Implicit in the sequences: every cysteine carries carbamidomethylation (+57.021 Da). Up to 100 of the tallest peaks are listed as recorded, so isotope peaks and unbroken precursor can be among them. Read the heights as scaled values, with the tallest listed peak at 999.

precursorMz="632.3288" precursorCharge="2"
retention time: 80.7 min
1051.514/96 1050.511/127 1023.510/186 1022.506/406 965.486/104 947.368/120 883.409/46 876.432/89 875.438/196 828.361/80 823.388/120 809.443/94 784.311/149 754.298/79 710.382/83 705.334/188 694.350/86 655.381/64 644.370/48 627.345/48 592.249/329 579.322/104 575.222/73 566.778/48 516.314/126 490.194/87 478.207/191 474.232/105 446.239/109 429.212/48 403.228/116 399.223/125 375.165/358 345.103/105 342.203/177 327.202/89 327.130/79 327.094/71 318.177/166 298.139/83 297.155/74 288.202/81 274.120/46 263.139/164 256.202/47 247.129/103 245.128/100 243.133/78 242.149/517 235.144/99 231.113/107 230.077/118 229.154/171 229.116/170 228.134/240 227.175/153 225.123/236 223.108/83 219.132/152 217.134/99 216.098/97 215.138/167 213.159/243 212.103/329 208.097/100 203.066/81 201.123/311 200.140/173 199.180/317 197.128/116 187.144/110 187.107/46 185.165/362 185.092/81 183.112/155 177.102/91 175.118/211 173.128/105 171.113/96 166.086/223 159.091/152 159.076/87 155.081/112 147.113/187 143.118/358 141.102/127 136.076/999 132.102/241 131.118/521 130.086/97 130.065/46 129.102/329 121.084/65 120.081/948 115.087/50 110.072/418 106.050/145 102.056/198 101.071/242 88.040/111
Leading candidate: IQFGLINCGNK
Confidence in the match: high, 99%
Modified residues: only the fixed ones; Chemical formula: C55H90N16O16S; Theoretical neutral mass: 1262.6441 Da; Backbone bonds with an ion: 8 of 10; Observed mass: 1262.643 Da; Residues the ladder does not order: I1-Q2, G9-N10
Fragment ions:
  147.113 y1+
  318.177 y3+
  478.207 y4+
  592.249 y5+
  705.334 y6+
  875.438 y8+
  1022.506 y9+
  242.149 b2+
  446.239 b4+
  129.102 y1-H2O+
  130.086 y1-NH3+
  575.222 y5-NH3+
  225.123 b2-NH3+
  429.212 b4-NH3+
  655.381 b6-NH3+
  101.071 imm Q
  120.081 imm F
  121.084 imm F iso1
  1023.510 y9+ iso1
Likely interfering peptide: VINLEDGALYR [z=2] - y1+ 175.118, b2+ 213.159, b3+ 327.202, y5+ 579.322, y6+ 694.350, y7+ 823.388

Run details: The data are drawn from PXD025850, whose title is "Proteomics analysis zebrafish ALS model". This one is from Danio rerio. Proteomics of 6 day old zebrafish larvae comparing a stable C9orf72 knockdown line (C9-miR, synthetic miRNA) with wild-type siblings. The study asks how reduced C9orf72 function alters the larval proteome in an ALS/FTD model. Sample details: material: whole larvae; time: 6 days post fertilization. Enzyme: trypsin. The instrument was Q Exactive.